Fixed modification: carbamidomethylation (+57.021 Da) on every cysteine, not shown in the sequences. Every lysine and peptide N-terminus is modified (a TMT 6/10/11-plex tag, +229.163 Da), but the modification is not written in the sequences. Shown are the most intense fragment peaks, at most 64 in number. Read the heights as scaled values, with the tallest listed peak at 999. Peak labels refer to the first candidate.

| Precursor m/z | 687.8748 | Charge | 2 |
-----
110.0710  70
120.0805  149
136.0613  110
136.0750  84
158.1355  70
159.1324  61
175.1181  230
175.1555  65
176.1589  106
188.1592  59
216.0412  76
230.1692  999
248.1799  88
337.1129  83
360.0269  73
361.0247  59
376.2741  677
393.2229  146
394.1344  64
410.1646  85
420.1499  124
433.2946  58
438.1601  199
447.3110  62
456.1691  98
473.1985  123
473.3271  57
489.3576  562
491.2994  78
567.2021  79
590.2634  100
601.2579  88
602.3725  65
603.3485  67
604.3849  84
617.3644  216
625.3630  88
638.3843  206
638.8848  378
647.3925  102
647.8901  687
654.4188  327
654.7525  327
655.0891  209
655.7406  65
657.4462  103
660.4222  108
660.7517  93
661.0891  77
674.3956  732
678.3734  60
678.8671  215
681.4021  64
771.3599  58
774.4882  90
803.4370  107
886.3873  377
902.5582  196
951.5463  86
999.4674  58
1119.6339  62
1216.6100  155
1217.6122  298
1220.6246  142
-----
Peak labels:
- 376.2741: y1 +K
- 489.3576: y2 +L
- 604.3849: y3 +D
- 774.4882: y5 +GL
- 473.1985: b1 +Y[Phospho]
- 601.2579: b2 +Q
- 771.3599: b4 +GL
- 886.3873: b5 +D
- 999.4674: b6 +L
- 638.8848: p-H3PO4++
- 678.8671: p-H2O++
- 136.0750: imm. Y
- 216.0412: imm. Y(ph)
- 230.1692: intact tag
Best candidate: Y[Phospho]QGLDLK (firm)
Modified residues: phosphorylation on Y1 | Molecular formula: C54[13C]8H102N11[15N]2O19P | Theoretical neutral mass: 1373.7362 Da | Precursor mass error: -0.8 ppm | Intensity explained: 36% | Bonds covered: 5 of 6 | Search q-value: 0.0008 | Protein match: Trigger factor (tig, Q97FT6) | Protein positions: 326-332 | Taxon: Clostridium acetobutylicum | Neutral mass: 1373.735 Da

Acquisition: Material from Clostridium acetobutylicum was analysed. Conditions of this sample: medium: P2 fermentation medium. The proteins were cleaved with trypsin. MS instrument: Q Exactive | fragmentation: HCD.